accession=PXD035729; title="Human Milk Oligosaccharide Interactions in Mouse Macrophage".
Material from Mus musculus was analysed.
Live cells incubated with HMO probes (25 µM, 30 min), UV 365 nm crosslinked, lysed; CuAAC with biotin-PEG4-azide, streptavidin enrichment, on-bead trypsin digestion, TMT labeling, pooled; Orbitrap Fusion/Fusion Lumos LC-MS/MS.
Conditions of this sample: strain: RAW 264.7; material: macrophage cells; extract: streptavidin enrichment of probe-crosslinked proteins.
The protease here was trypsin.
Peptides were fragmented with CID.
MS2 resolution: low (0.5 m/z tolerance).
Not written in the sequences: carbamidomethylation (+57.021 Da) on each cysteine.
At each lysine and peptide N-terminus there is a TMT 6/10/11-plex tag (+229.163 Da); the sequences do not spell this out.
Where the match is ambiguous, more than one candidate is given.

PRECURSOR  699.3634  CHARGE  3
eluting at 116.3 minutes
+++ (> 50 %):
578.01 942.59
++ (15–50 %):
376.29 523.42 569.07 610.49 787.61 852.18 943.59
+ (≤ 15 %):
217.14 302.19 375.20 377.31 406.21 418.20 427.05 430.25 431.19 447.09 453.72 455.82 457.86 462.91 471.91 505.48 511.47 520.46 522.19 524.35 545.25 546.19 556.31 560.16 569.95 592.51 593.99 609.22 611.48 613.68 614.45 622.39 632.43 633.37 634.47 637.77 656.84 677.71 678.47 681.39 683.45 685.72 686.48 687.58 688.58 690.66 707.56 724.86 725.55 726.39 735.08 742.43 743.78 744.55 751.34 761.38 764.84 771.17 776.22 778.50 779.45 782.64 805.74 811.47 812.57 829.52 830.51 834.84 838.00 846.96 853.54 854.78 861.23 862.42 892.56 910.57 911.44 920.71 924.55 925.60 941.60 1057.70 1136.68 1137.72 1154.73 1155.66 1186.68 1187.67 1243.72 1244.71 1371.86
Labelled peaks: 376.29 y1 | 523.42 y2 | 610.49 y3 | 725.55 y4 | 853.54 y5 | 910.57 y6 | 455.82 y6^2 | 1154.73 y8 | 578.01 y8^2 | 634.47 y9^2 | 742.43 b4 | 829.52 b5 | 942.59 b6 | 1186.68 b8 | 593.99 b8^2 | 1243.72 b9 | 622.39 b9^2 | 686.48 b10^2 | 787.61 b12^2 | 861.23 b13^2 | 707.56 y4-H2O | 569.07 y8-H2O^2 | 811.47 b5-H2O | 924.55 b6-H2O | 735.08 b11-H2O^2 | 778.50 b12-H2O^2 | 852.18 b13-H2O^2 | 377.31 y1 isotope | 524.35 y2 isotope | 611.48 y3 isotope | 726.39 y4 isotope | 812.57 b5-H2O isotope | 830.51 b5 isotope | 911.44 y6 isotope | 925.60 b6-H2O isotope | 943.59 b6 isotope | 1155.66 y8 isotope | 1187.67 b8 isotope | 1244.71 b9 isotope
Possible sequences:
- YYGESLPFGQDSFK (99%)
Modifications: only the fixed ones; Monoisotopic mass: 2095.0668 Da; Error: +0.7 ppm; Backbone bonds with an ion: 9 of 13; Protein's organism: Mus musculus; Precursor neutral mass: 2095.068 Da; Order not shown by the fragments: Y1-E4, P7-F8